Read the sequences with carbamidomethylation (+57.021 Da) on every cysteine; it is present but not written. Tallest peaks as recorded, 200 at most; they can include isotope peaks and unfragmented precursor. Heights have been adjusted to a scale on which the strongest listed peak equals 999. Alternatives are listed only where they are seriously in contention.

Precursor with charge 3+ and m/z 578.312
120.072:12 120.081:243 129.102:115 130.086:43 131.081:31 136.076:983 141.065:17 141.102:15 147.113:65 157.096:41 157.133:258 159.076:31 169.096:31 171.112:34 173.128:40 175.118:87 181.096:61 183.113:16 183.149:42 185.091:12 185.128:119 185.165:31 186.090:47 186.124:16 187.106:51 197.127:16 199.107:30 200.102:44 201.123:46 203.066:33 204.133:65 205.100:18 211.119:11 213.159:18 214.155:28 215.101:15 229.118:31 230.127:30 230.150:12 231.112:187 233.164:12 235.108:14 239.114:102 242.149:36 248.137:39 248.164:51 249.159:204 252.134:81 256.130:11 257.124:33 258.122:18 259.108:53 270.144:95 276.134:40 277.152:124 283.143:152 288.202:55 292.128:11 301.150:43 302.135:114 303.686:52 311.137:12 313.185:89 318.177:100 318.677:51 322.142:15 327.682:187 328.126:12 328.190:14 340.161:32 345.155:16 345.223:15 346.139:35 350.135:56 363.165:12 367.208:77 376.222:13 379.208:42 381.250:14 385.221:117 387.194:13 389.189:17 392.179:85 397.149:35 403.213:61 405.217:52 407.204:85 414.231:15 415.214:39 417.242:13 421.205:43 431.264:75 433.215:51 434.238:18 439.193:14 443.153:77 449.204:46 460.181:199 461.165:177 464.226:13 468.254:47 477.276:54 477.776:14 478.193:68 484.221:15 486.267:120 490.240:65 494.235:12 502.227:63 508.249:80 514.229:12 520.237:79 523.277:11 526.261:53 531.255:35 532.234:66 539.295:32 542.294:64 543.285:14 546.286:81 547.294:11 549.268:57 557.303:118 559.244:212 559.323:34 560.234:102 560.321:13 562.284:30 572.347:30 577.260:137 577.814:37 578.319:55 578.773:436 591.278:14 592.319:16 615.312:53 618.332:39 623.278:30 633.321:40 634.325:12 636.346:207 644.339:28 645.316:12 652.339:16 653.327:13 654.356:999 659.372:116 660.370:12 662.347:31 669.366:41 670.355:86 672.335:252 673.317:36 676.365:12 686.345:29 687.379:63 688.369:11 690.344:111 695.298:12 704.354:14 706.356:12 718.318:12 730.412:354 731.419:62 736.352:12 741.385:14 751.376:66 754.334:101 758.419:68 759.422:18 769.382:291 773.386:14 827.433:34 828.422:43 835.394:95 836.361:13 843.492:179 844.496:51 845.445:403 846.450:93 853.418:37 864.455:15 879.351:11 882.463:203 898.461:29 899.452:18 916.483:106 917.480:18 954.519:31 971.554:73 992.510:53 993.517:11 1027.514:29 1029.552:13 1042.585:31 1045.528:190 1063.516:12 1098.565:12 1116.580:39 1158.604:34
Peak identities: y1 = 147.11, y2 = 204.13, y3 = 318.18, y4 = 431.26, y5 = 559.32, y6 = 687.38, y7 = 758.42, y8 = 845.45, y9 = 916.48, b2 = 185.13, b7 = 704.35, y1-H2O = 129.10, y1-NH3 = 130.09, y2-H2O = 186.12, y2-NH3 = 187.11, y3-NH3 = 301.15, y4-NH3 = 414.23, y5-NH3 = 542.29, y6-NH3 = 670.36, y7-NH3 = 741.39, y8-H2O = 827.43, y8-NH3 = 828.42, y9-H2O = 898.46, y9-NH3 = 899.45, b7-H2O = 686.35, a2 = 157.13, a7 = 676.37, PTA-H2O internal = 252.13, PTA internal = 270.14, AYS internal = 322.14, PTAYS internal = 520.24, PTAYSI internal = 633.32, Imm-Y = 136.08, PTAYSI internal iso1 = 634.33, y7 iso1 = 759.42, y8 iso1 = 846.45, y9 iso1 = 917.48
Candidates:
- ALPTAYSIASAQQLNGK (firm, 99%)
Modified residues: none; From protein: Bifunctional purine biosynthesis protein PurH (purH, Q8DWK8); Position in protein: 228-244; Organism: Streptococcus mutans; Residues whose order the peaks leave open: A1-L2, P3-S7
Probable second peptide in the scan: QFSDVIYLDPATHTK [z=3] - b2 = 276.13, b3 = 363.17, y3 = 385.22, b4 = 478.19, y4 = 486.27, y5 = 557.30, b5 = 577.26, y6 = 654.36, b6 = 690.34, y7 = 769.38, y8 = 882.46, y9 = 1045.53

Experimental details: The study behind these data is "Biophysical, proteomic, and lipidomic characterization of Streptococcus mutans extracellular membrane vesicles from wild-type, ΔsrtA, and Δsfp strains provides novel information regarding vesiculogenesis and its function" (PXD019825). The sample comes from Streptococcus mutans serotype C. The sample: material: cytoplasmic membrane; medium: Terleckyj defined medium; genotype: wild type. For digestion, trypsin was used. Recorded on Q Exactive HF.